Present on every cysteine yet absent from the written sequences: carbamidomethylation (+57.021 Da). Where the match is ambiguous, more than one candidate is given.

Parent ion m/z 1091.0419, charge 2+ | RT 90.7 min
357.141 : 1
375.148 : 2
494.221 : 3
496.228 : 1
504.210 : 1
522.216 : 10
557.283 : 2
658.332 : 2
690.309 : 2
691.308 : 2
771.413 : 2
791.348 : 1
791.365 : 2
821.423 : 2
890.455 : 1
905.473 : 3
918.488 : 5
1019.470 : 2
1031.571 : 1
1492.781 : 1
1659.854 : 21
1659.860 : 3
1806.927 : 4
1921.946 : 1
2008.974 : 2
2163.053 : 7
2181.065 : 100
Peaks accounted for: 557.283 is y4, 658.332 is y5 +T, 771.413 is y6 +I, 918.488 is y7 +F, 1031.571 is y8 +I, 1659.860 is y14, 1806.927 is y15 +F, 1921.946 is y16 +D, 2008.974 is y17 +S, 375.148 is b4, 522.216 is b5 +F, 690.309 is b7 +PA, 791.365 is b8 +T, 1019.470 is b10 +LD, 821.423 is y14-H2O++, 357.141 is b4-H2O, 504.210 is b5-H2O, 494.221 is a5, 2181.065 is prec
Proposed peptides:
1. TASDFPATLDMIFITCHLK, probability 99%
Chemical formula: C98H153N23O29S2
Calculated monoisotopic mass: 2180.0646 Da
Precursor error: +2.1 ppm
Share of listed intensity explained: 79%
Cleavages seen: 12 of 18
Source protein: Zona pellucida sperm-binding protein 3 (LOC100380781, A0A1S3KPB9)
Order taken from the database: T1-A2, P6-A7, L9-D10, C16-K19

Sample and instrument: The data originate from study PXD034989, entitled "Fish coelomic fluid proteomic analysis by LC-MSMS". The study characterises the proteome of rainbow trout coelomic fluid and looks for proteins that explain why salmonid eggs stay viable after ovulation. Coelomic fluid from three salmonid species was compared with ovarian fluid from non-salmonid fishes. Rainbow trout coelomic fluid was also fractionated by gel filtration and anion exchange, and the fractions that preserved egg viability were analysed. The sample was digested using trypsin. Instrument = timsTOF Pro.